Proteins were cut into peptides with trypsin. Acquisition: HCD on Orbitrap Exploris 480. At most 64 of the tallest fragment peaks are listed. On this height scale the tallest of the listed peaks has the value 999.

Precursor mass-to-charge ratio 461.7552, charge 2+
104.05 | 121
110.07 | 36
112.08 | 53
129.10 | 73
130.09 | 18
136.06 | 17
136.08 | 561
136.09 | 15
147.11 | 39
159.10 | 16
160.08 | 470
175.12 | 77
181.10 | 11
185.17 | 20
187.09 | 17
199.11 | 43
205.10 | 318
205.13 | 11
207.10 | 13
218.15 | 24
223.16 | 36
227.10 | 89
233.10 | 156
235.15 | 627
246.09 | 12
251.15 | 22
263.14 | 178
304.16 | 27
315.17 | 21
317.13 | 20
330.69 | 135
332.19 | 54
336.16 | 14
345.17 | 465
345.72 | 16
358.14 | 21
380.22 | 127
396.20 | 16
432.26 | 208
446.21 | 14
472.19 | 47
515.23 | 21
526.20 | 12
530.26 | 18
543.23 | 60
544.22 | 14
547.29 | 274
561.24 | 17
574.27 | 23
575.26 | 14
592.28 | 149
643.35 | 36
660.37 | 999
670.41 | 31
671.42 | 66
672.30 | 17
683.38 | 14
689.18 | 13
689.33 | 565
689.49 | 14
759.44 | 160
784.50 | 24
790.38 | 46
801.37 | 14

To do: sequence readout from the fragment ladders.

The neutral mass calculated from the precursor m/z 461.7552 and charge 2+ is 921.496 Da.

The y ladder begins at 19.018 (water plus a proton) and is read from the C-terminus:
y1 175.12: +156.10 = R
y2 304.16: +129.04 = E
y3 432.26: +128.10 = K
y4 547.29: +115.03 = D
y5 660.37: +113.08 = L/I
y6 759.44: +99.07 = V
From the last y ion to the intact peptide (MH+): 163.06 = Y

This spectrum was matched to YVLDKER, which has a computed mass of 921.492 Da. These steps cannot tell L from I.

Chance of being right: 99%
Matched peaks: y(1) = 175.12 | y(2) = 304.16 | y(3) = 432.26 | y(4) = 547.29 | y(5) = 660.37 | y(5) 2+ = 330.69 | y(6) = 759.44 | y(6) 2+ = 380.22 | b(2) = 263.14 | y(4)-NH3 = 530.26 | y(5)-NH3 = 643.35 | a(2) = 235.15 | Imm-Y = 136.08
Further peaks fit a co-eluting peptide: MTPEMNAK [z=2] - y(1) = 147.11 | y(2) = 218.15 | b(2) = 233.10 | y(3) = 332.19 | y(5) = 592.28 | y(6) = 689.33 | y(7) = 790.38